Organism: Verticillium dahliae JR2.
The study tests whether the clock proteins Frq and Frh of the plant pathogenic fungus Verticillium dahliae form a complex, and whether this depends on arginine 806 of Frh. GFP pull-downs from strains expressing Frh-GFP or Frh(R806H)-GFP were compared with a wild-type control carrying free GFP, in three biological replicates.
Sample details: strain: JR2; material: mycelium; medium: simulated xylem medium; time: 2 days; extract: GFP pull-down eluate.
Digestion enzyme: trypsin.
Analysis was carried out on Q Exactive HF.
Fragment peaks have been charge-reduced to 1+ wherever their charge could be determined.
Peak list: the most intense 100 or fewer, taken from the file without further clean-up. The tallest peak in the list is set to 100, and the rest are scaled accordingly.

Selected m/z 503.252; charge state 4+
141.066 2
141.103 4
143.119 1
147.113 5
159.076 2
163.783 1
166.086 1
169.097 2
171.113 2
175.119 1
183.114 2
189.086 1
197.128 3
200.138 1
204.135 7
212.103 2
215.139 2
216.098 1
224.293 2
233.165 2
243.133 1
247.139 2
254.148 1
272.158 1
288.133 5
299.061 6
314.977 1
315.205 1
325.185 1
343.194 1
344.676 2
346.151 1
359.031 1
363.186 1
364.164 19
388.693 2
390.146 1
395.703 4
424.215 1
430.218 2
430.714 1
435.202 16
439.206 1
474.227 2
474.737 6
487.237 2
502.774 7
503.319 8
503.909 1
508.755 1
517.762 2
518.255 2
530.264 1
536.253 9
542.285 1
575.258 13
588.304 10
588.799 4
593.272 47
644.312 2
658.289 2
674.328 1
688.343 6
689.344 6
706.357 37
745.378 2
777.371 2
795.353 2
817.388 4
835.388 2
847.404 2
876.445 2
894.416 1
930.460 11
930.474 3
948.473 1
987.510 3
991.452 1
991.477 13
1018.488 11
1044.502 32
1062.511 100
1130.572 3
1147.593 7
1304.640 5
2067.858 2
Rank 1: APVHHFTGTNIELGTAC(+57.02)GK - near certain, 99%
Chemical formula: C87H136N26O27S; Monoisotopic mass: 2008.9789 Da; Bonds covered: 15 of 18; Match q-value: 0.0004; Precursor neutral mass: 2008.979 Da
Matched peaks: {"141.066": "int. TG-H2O", "141.103": "a2", "143.119": "int. LG-CO", "147.113": "y1", "159.076": "int. TG", "169.097": "b2", "171.113": "int. LG", "197.128": "int. PV", "204.135": "y2", "215.139": "int. IE-CO", "216.098": "int. TN", "243.133": "int. IE", "288.133": "y6-H2O++", "344.676": "y7-H2O++", "364.164": "y3", "390.146": "int. GTAC(+57.02)", "395.703": "b7++", "424.215": "b8++", "435.202": "y4", "474.737": "b9++", "536.253": "y5", "542.285": "b5", "575.258": "y6-H2O", "588.304": "b11++", "593.272": "y6", "644.312": "b12-NH3++", "688.343": "y7-H2O", "689.344": "b6", "706.357": "y7", "817.388": "y8-H2O", "835.388": "y8", "930.460": "b9-H2O", "930.474": "y9-H2O", "948.473": "b9", "1044.502": "b10-H2O", "1062.511": "b10", "1304.640": "b12"}